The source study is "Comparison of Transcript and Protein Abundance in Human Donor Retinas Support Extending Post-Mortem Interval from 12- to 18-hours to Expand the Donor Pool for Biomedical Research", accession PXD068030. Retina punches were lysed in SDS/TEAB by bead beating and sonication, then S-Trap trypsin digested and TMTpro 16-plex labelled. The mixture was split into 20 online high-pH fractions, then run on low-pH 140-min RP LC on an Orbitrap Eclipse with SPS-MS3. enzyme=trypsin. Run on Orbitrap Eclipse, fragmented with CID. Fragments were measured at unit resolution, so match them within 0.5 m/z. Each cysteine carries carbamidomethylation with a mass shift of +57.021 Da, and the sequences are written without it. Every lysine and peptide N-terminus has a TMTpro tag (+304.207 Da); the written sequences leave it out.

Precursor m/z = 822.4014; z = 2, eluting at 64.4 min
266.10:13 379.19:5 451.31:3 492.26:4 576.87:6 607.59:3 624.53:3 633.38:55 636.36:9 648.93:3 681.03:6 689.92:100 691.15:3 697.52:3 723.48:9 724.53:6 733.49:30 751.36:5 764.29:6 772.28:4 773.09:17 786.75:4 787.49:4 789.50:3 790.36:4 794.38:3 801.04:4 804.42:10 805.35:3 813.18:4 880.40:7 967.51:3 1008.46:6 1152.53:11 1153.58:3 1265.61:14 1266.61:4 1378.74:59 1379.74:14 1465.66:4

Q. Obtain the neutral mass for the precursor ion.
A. 1642.788 Da = 2 × (m/z − 1.00728).

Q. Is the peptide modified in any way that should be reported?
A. No modification to report.

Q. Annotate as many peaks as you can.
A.
266.10 y2 +SC
379.19 y3 +I
492.26 y4 +L
764.29 y7 +SGQ
1008.46 y9 +DE
636.36 b3 +MTV
751.36 b4 +D
880.40 b5 +E
967.51 b6 +S
1152.53 b8 +GQ
1265.61 b9 +L
1378.74 b10 +I
1465.66 b11 +S
733.49 b4-H2O
723.48 a4
1153.58 b8 isotope
1266.61 b9 isotope
1379.74 b10 isotope

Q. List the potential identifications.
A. MTVDESGQLISC - 99%

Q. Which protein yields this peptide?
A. WD repeat-containing protein 1 (WDR1, O75083), residues 371 to 382.

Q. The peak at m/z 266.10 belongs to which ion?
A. m/z 266.10 is labelled y2, which refers to the last 2 residues (SC), charge 1+.

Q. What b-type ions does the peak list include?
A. b3, b4, b5, b6, b8, b9, b10 and b11.

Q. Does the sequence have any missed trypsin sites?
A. Zero.